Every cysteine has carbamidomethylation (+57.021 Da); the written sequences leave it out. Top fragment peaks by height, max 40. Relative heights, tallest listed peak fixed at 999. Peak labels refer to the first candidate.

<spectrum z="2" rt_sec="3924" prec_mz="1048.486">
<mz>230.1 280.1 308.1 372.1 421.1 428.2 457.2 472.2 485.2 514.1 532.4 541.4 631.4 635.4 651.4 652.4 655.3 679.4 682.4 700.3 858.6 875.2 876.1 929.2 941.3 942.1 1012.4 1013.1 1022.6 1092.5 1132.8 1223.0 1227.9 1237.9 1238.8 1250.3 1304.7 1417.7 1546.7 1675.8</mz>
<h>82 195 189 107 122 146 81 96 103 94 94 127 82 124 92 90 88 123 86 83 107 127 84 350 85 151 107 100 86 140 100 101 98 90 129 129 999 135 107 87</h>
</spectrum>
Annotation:
mz,ion
1092.5,y9
1304.7,y11
1417.7,y12
1546.7,y13
1675.8,y14
308.1,b2
421.1,b3
679.4,b5
700.3,y12-H2O²⁺
280.1,a2
Sequence: CFIEEIPDETMVIGNYR[+10.0083] (fairly confident, 90%)
Calculated mass: 2094.9630 Da
Explained intensity: 40%
Order not shown by the fragments: C1-F2, P7-D8, E9-R17

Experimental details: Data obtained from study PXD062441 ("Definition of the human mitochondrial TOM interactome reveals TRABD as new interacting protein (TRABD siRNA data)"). This sample is of Homo sapiens origin. Conditions of this sample: strain: HEK293 Flp-In T-REx; material: whole cell lysate; medium: SILAC DMEM high glucose with 10% dialyzed FBS; time: 72 h after siRNA transfection; silac mix: TRABD siRNA versus non-targeting siRNA. The proteins had been digested by trypsin. The mass spectrometer used was Orbitrap Ascend, with HCD as the fragmentation method. Fragment masses are of low resolution, good to about 0.5 m/z.